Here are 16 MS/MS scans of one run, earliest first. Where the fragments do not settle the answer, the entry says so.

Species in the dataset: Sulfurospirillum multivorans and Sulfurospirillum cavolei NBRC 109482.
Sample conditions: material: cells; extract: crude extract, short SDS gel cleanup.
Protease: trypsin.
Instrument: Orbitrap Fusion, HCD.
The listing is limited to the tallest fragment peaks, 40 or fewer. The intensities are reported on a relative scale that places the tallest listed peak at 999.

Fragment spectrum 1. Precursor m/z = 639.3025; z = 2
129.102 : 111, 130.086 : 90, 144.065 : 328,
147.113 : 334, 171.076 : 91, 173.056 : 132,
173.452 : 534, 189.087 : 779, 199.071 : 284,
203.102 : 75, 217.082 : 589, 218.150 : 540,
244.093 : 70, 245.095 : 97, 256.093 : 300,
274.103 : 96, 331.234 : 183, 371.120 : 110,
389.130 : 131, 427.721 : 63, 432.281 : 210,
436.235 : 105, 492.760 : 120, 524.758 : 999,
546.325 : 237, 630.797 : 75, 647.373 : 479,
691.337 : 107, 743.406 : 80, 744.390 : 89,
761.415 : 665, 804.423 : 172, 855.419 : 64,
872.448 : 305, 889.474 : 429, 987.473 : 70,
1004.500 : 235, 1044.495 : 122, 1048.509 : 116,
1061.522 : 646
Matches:
1) DTGDQNTNTLAK (very high)
Peak annotations: 129.102: y1-H2O, 130.086: y1-NH3, 147.113: y1, 173.056: int. GD, 189.087: a2, 199.071: b2-H2O, 217.082: b2, 218.150: y2, 244.093: int. DQ, 256.093: b3-H2O, 274.103: b3, 331.234: y3, 371.120: b4-H2O, 389.130: b4, 432.281: y4, 436.235: y8-H2O^2+, 546.325: y5, 647.373: y6, 743.406: y7-H2O, 744.390: y7-NH3, 761.415: y7, 872.448: y8-NH3, 889.474: y8, 987.473: y9-NH3, 1004.500: y9, 1044.495: y10-NH3, 1061.522: y10

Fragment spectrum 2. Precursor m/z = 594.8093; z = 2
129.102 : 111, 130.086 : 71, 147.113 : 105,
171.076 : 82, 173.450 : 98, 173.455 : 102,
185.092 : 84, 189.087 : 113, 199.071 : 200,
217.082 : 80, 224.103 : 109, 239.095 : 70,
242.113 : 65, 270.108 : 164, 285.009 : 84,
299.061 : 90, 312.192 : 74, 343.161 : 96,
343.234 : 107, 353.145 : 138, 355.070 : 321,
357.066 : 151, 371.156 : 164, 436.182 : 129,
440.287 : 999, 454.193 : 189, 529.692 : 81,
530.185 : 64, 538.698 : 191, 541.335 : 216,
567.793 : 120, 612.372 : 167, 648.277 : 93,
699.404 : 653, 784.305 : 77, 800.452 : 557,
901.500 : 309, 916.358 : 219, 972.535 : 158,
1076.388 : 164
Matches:
1) ESATTSATPPVK (very high)
Peak annotations: 129.102: y1-H2O, 130.086: y1-NH3, 147.113: y1, 189.087: a2, 199.071: b2-H2O, 217.082: b2, 270.108: b3-H2O, 343.234: y3, 371.156: b4-H2O, 440.287: y4, 541.335: y5, 612.372: y6, 648.277: b7, 699.404: y7, 800.452: y8, 901.500: y9, 972.535: y10

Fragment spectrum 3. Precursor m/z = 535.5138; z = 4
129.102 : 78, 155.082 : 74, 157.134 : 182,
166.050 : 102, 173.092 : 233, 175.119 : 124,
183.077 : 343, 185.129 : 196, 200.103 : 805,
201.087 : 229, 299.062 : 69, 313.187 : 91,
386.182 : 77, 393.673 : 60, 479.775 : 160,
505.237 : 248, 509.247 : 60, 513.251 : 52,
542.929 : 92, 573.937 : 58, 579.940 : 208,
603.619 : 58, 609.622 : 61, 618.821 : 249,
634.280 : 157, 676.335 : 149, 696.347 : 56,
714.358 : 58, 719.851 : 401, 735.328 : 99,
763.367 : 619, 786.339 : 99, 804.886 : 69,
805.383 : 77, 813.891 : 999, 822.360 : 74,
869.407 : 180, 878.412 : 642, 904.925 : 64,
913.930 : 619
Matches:
1) AQIAETSSDYDREKLQER (very high)
Peak annotations: 157.134: int. IA-CO, 173.092: int. AE-CO, 175.119: y1, 183.077: b2-NH3, 185.129: int. IA, 200.103: b2, 201.087: int. AE, 313.187: b3, 479.775: y7^2+, 509.247: y12^3+, 542.929: y13^3+, 609.622: y15^3+, 618.821: y9^2+, 676.335: y10^2+, 719.851: y11^2+, 763.367: y12^2+, 804.886: y13-H2O^2+, 805.383: y13-NH3^2+, 813.891: y13^2+, 869.407: y14-H2O^2+, 878.412: y14^2+, 904.925: y15-H2O^2+, 913.930: y15^2+
Apparently also in the isolation window: TFHIGGTASTESQDR/3 at m/z 536.25, with 386.182: b3, 505.237: y4, 634.280: y5, 714.358: b7, 735.328: y6, 822.360: y7

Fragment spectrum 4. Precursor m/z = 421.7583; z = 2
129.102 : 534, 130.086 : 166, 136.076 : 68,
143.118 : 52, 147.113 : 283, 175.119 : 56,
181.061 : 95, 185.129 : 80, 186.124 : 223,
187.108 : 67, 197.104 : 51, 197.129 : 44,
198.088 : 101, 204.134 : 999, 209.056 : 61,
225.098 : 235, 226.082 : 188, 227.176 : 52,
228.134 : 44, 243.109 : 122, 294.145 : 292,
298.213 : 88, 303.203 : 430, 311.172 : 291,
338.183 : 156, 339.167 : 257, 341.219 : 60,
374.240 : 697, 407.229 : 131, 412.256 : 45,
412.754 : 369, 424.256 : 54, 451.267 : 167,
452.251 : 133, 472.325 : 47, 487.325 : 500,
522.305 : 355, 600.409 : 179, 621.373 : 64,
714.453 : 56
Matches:
1) QNILAVGK (very high)
Peak annotations: 129.102: y1-H2O, 130.086: y1-NH3, 147.113: y1, 185.129: int. LA, 186.124: y2-H2O, 187.108: y2-NH3, 204.134: y2, 225.098: b2-H2O, 226.082: b2-NH3, 227.176: int. IL, 228.134: int. NI, 243.109: b2, 298.213: int. ILA, 303.203: y3, 338.183: b3-H2O, 339.167: b3-NH3, 341.219: int. NIL, 374.240: y4, 412.256: int. NILA, 412.754: precursor-H2O^2+, 451.267: b4-H2O, 452.251: b4-NH3, 487.325: y5, 522.305: b5-H2O, 600.409: y6, 621.373: b6-H2O, 714.453: y7

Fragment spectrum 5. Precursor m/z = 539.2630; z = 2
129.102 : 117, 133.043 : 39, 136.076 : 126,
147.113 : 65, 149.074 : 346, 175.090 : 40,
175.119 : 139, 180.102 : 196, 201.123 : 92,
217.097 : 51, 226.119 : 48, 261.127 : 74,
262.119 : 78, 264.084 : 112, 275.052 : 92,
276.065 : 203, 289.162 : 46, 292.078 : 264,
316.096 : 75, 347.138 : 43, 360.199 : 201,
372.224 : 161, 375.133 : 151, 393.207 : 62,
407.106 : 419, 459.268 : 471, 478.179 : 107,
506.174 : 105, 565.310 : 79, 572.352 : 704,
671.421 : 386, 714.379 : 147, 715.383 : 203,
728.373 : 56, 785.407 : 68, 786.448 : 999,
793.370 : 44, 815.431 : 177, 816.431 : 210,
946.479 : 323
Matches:
1) MC[Carbamidomethyl]DVIVANR (very high)
Peak annotations: 133.043: Imm-C(cam), 175.119: y1, 264.084: a2, 276.065: int. C[Carbamidomethyl]D, 289.162: y2, 292.078: b2, 360.199: y3, 375.133: int. C[Carbamidomethyl]DV, 407.106: b3, 459.268: y4, 478.179: a4, 506.174: b4, 572.352: y5, 671.421: y6, 786.448: y7, 946.479: y8

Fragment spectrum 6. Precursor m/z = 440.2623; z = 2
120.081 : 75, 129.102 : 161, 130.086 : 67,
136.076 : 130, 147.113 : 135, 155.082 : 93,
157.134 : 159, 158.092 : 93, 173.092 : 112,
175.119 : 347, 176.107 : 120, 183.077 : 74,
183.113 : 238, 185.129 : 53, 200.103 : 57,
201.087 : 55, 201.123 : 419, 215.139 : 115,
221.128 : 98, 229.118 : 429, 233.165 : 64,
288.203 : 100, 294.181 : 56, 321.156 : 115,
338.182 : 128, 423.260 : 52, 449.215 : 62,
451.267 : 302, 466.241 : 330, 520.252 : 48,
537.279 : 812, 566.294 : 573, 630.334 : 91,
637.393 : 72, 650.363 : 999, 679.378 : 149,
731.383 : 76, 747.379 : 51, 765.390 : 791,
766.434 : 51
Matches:
1) IETIYLK (moderate)
2) IETIYIK (very low)
The I/L forms fit the peaks equally well.
Peak annotations (top candidate): 129.102: y1-H2O, 130.086: y1-NH3, 136.076: Imm-Y, 147.113: y1, 215.139: a2, 423.260: y3, 637.393: y5, 766.434: y6
Apparently also in the isolation window: LDLAQYR/2 at m/z 439.74, with 175.119: y1, 229.118: b2, 338.182: y2, 466.241: y3, 537.279: y4, 650.363: y5, 765.390: y6

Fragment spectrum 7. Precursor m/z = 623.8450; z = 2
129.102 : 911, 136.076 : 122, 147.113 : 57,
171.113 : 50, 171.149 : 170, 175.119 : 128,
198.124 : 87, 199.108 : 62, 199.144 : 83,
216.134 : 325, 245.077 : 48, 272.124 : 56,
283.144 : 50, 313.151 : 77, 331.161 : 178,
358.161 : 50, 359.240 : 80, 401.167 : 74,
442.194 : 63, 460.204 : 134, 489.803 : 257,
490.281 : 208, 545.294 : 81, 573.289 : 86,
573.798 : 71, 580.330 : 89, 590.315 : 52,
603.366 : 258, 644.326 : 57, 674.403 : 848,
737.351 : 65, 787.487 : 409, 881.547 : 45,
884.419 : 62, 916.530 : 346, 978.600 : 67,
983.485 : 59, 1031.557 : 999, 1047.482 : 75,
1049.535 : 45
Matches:
1) SKDEIAIMALR (very high)
Peak annotations: 175.119: y1, 198.124: b2-H2O, 199.108: b2-NH3, 216.134: b2, 245.077: int. DE, 313.151: b3-H2O, 331.161: b3, 358.161: int. DEI, 359.240: y3, 442.194: b4-H2O, 460.204: b4, 490.281: y4, 545.294: a5, 573.289: b5, 580.330: y10^2+, 603.366: y5, 644.326: b6, 674.403: y6, 787.487: y7, 916.530: y8, 1031.557: y9

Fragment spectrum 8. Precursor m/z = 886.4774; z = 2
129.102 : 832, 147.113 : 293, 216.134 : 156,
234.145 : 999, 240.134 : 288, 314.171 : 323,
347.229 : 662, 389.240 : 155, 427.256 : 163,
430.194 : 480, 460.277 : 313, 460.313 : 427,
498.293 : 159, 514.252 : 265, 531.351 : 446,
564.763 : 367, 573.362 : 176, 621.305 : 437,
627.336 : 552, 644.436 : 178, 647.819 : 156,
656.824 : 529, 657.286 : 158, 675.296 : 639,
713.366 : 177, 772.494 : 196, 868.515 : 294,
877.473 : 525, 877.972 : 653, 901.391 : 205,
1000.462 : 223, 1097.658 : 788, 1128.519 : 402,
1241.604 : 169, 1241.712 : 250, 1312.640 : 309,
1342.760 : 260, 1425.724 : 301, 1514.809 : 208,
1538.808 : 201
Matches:
1) KEGDTGSPEVQIALLSK (very high)
Peak annotations: 129.102: y1-H2O, 147.113: y1, 216.134: y2-H2O, 234.145: y2, 240.134: b2-H2O, 347.229: y3, 430.194: b4, 460.313: y4, 531.351: y5, 564.763: b11^2+, 621.305: b12^2+, 644.436: y6, 647.819: b13-H2O^2+, 656.824: b13^2+, 657.286: b7-H2O, 675.296: b7, 713.366: b14^2+, 772.494: y7, 877.473: precursor-H2O^2+, 877.972: precursor-H2O^2+ isotope, 901.391: b9, 1000.462: b10, 1097.658: y10, 1128.519: b11, 1241.604: b12, 1241.712: y12, 1312.640: b13, 1342.760: y13, 1425.724: b14, 1514.809: y15, 1538.808: b15

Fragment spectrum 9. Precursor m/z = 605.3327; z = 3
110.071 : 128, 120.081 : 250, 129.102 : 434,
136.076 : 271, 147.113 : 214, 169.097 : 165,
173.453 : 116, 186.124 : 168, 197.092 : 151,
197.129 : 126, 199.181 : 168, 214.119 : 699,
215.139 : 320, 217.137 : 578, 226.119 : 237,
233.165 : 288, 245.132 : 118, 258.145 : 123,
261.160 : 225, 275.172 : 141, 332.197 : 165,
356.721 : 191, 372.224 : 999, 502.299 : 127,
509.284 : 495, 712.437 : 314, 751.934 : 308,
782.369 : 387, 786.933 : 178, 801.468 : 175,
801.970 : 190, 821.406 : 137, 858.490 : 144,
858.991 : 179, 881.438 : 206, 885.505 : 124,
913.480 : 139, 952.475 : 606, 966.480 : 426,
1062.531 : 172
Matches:
1) ELGITHVEAELLPHQK (low)
Peak annotations: 110.071: Imm-H, 129.102: y1-H2O, 147.113: y1, 215.139: a2, 258.145: y2-NH3, 275.172: y2, 509.284: y4

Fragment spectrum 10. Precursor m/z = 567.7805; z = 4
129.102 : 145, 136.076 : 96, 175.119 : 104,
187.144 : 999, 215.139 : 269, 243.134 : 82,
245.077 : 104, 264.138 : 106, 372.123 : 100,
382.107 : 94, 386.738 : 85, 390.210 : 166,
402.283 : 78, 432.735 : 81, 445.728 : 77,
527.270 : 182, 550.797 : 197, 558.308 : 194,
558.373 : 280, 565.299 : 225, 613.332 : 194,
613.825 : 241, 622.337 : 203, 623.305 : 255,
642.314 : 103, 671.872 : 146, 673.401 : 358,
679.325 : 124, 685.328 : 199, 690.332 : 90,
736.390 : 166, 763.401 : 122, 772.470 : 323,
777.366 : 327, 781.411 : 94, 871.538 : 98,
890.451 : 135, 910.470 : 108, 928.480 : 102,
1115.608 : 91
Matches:
1) TLESSEDKMFPLISYHGTGR (high)
Peak annotations: 136.076: Imm-Y, 175.119: y1, 187.144: a2, 215.139: b2, 243.134: int. LE, 245.077: int. ED, 264.138: y5^2+, 390.210: y4, 445.728: y8^2+, 527.270: y5, 550.797: y10^2+, 642.314: y17^3+, 685.328: y18^3+, 690.332: y6, 777.366: y7, 890.451: y8
Apparently also in the isolation window: EEKPVPTFVQDEVVDGVVKR/4 at m/z 568.31, with 402.283: y3, 558.373: y5, 673.401: y6, 772.470: y7, 781.411: b7, 871.538: y8, 928.480: b8, 1115.608: y10

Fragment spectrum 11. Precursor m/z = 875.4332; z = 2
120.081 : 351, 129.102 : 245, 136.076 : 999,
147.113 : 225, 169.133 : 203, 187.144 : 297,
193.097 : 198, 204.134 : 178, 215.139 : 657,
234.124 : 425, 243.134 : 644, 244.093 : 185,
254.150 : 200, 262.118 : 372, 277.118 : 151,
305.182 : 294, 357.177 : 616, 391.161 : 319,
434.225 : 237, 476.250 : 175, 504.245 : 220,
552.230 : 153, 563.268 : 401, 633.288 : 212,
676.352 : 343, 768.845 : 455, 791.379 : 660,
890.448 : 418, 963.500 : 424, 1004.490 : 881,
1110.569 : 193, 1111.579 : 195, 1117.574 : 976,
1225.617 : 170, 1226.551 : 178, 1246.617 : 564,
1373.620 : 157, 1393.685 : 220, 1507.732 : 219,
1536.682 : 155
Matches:
1) IENFELNVDIEETGK (very high)
Peak annotations: 120.081: Imm-F, 129.102: y1-H2O, 147.113: y1, 204.134: y2, 215.139: a2, 234.124: int. NF-CO, 243.134: b2, 244.093: int. EN, 262.118: int. NF, 277.118: int. FE, 305.182: y3, 357.177: b3, 391.161: int. ENF, 434.225: y4, 476.250: a4, 504.245: b4, 563.268: y5, 633.288: b5, 676.352: y6, 791.379: y7, 890.448: y8, 1004.490: y9, 1117.574: y10, 1246.617: y11, 1393.685: y12, 1507.732: y13

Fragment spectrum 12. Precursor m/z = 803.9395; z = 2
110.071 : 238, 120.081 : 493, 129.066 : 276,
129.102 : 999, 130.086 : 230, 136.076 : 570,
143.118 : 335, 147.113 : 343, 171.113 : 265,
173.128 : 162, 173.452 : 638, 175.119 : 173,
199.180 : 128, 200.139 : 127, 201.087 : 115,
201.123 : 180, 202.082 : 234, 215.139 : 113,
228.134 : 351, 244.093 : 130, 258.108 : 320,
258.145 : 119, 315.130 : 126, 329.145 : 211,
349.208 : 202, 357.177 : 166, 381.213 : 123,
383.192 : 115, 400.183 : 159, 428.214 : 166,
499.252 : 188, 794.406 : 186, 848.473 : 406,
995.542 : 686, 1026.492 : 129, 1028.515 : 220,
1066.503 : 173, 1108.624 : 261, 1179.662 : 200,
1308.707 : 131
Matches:
1) AVGAEAIFGESLITTK (very high)
Peak annotations: 120.081: Imm-F, 129.066: int. GA, 129.102: y1-H2O, 130.086: y1-NH3, 143.118: a2, 147.113: y1, 171.113: b2, 173.128: int. SL-CO, 200.139: a3, 201.087: int. AE, 201.123: int. SL, 215.139: int. IT, 228.134: b3, 258.108: int. GAE, 329.145: int. GAEA, 349.208: y3, 357.177: int. VGAE, 428.214: b5, 499.252: b6, 848.473: y8, 995.542: y9, 1108.624: y10, 1179.662: y11, 1308.707: y12

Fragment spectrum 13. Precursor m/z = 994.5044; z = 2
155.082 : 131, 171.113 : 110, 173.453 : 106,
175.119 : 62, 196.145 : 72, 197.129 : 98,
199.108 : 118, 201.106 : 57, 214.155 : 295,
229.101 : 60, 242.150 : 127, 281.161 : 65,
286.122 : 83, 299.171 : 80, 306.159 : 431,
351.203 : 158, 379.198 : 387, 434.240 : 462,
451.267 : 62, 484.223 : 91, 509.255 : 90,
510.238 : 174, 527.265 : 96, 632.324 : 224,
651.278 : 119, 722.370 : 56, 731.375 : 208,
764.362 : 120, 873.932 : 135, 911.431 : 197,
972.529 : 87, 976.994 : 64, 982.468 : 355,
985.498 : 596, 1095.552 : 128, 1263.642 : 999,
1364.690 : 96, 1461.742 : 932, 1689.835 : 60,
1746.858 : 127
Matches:
1) QIGPMPTPAIAFLTEDMR (very high)
Peak annotations: 155.082: int. GP, 171.113: int. IG, 175.119: y1, 199.108: int. PT, 201.106: int. PM-CO, 214.155: a2, 229.101: int. PM, 242.150: b2, 281.161: b3-H2O, 286.122: int. GPM, 299.171: b3, 306.159: y2, 379.198: b4-NH3, 509.255: b5-H2O, 510.238: b5-NH3, 527.265: b5, 632.324: y11^2+, 651.278: y5, 722.370: y13-H2O^2+, 731.375: y13^2+, 764.362: y6, 873.932: y16^2+, 911.431: y7, 982.468: y8, 985.498: precursor-H2O^2+, 1095.552: y9, 1263.642: y11, 1364.690: y12, 1461.742: y13, 1689.835: y15, 1746.858: y16

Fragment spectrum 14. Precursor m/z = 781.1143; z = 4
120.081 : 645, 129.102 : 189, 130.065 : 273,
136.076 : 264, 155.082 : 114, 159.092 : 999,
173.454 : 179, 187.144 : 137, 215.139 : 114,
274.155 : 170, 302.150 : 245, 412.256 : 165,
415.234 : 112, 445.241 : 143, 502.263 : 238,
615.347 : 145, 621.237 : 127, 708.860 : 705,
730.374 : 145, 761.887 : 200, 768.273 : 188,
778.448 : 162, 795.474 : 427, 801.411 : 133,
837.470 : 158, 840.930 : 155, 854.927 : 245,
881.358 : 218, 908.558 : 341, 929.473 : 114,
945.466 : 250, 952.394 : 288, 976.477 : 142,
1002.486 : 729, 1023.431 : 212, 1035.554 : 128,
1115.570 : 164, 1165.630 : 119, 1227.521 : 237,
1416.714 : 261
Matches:
1) ADKNGVFHVALPTDGWWGFAALM[Oxidation]DDDEK (high)
Peak annotations: 120.081: Imm-F, 129.102: y1-H2O, 159.092: Imm-W, 621.237: y5, 761.887: b15^2+, 768.273: y6, 854.927: b16^2+, 881.358: y7, 952.394: y8, 976.477: b18^2+, 1023.431: y9, 1227.521: y11

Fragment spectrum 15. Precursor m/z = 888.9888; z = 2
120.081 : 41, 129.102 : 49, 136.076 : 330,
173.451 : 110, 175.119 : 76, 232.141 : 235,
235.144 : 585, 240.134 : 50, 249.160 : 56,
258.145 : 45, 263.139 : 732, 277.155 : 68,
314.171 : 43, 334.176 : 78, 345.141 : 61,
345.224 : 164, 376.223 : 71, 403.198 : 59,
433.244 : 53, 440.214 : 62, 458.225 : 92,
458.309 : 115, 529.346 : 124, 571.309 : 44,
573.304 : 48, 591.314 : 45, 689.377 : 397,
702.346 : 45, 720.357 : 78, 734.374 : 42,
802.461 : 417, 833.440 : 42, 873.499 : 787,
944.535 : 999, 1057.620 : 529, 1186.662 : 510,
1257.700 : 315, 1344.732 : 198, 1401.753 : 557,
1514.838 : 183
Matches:
1) VYLGSAELAALC[Carbamidomethyl]ALLGR (very high)
Peak annotations: 136.076: Imm-Y, 175.119: y1, 232.141: y2, 235.144: a2, 240.134: int. LGS-H2O, 249.160: int. YL-CO, 258.145: int. LGS, 263.139: b2, 277.155: int. YL, 314.171: int. AEL, 334.176: int. YLG, 345.141: int. GSAE, 345.224: y3, 376.223: b3, 433.244: b4, 458.309: y4, 529.346: y5, 573.304: b6-H2O, 591.314: b6, 689.377: y6, 702.346: b7-H2O, 720.357: b7, 802.461: y7, 833.440: b8, 873.499: y8, 944.535: y9, 1057.620: y10, 1186.662: y11, 1257.700: y12, 1344.732: y13, 1401.753: y14, 1514.838: y15

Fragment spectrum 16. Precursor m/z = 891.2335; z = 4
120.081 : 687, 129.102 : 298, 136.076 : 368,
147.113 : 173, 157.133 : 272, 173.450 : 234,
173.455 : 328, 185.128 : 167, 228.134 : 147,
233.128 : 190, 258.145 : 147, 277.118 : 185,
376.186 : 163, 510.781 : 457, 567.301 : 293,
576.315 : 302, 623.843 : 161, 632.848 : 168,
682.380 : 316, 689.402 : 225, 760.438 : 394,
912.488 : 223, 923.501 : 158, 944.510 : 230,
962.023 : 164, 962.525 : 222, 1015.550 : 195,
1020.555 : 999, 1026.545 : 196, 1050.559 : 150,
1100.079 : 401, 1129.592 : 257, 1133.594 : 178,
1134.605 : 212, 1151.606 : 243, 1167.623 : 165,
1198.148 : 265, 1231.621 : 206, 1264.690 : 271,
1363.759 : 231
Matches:
1) AISLGAHTGIETLVFEVSALKEQFPYALGMLQK (high)
Peak annotations: 120.081: Imm-F, 129.102: y1-H2O, 136.076: Imm-Y, 147.113: y1, 157.133: a2, 185.128: b2, 258.145: y2-NH3, 277.118: int. FE, 376.186: int. VFE, 510.781: y9^2+, 567.301: b12-H2O^2+, 576.315: y5, 623.843: b13-H2O^2+, 632.848: b13^2+, 682.380: b14^2+, 689.402: y6, 760.438: y7, 912.488: y16^2+, 923.501: y8, 962.023: y17^2+, 962.525: y17^2+ isotope, 1020.555: y9, 1026.545: y18^2+, 1050.559: b11, 1100.079: y19^2+, 1133.594: b12-H2O, 1134.605: b12-H2O isotope, 1151.606: b12, 1167.623: y10, 1198.148: b23^2+, 1264.690: b13, 1363.759: b14